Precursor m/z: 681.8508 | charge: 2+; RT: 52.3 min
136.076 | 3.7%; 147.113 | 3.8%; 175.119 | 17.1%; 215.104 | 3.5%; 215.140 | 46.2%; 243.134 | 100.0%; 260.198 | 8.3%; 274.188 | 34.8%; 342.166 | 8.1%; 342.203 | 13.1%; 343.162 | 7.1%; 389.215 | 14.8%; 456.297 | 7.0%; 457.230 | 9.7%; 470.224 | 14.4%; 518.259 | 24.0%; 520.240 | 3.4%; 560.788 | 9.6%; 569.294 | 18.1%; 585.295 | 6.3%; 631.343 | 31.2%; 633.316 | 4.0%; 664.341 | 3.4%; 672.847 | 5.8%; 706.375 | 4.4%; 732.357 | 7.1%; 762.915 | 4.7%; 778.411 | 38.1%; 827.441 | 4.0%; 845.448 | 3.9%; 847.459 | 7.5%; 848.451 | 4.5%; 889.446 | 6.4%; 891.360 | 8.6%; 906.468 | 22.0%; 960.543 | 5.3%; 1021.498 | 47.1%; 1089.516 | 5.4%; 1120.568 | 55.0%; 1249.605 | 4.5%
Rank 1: LEVDQFLEDVR, 0.99
Modifications: none | Calculated mass: 1361.6827 Da | Precursor error: +3.2 ppm | Bonds covered: 10 of 10 | Source protein: Ribosome biogenesis protein NOP53 (NOP53, Q9NZM5) | Location: 58-68 | Stretches of unproven order: none
Fragment ions:
136.076 | 3.7% n/a; 147.113 | 3.8% n/a; 175.119 | 17.1% y1; 215.104 | 3.5% VD internal; 215.140 | 46.2% a2; 243.134 | 100.0% b2; 260.198 | 8.3% n/a; 274.188 | 34.8% y2; 342.166 | 8.1% n/a; 342.203 | 13.1% b3; 343.162 | 7.1% VDQ internal; 389.215 | 14.8% y3; 456.297 | 7.0% n/a; 457.230 | 9.7% b4; 470.224 | 14.4% n/a; 518.259 | 24.0% y4; 520.240 | 3.4% n/a; 560.788 | 9.6% y9 2+; 569.294 | 18.1% n/a; 585.295 | 6.3% b5; 631.343 | 31.2% y5; 633.316 | 4.0% n/a; 664.341 | 3.4% n/a; 672.847 | 5.8% parent-H2O 2+; 706.375 | 4.4% n/a; 732.357 | 7.1% b6; 762.915 | 4.7% n/a; 778.411 | 38.1% y6; 827.441 | 4.0% n/a; 845.448 | 3.9% b7; 847.459 | 7.5% n/a; 848.451 | 4.5% n/a; 889.446 | 6.4% y7-NH3; 891.360 | 8.6% n/a; 906.468 | 22.0% y7; 960.543 | 5.3% n/a; 1021.498 | 47.1% y8; 1089.516 | 5.4% b9; 1120.568 | 55.0% y9; 1249.605 | 4.5% y10

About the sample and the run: The sample was sourced from Homo sapiens. The method of fragmentation was HCD.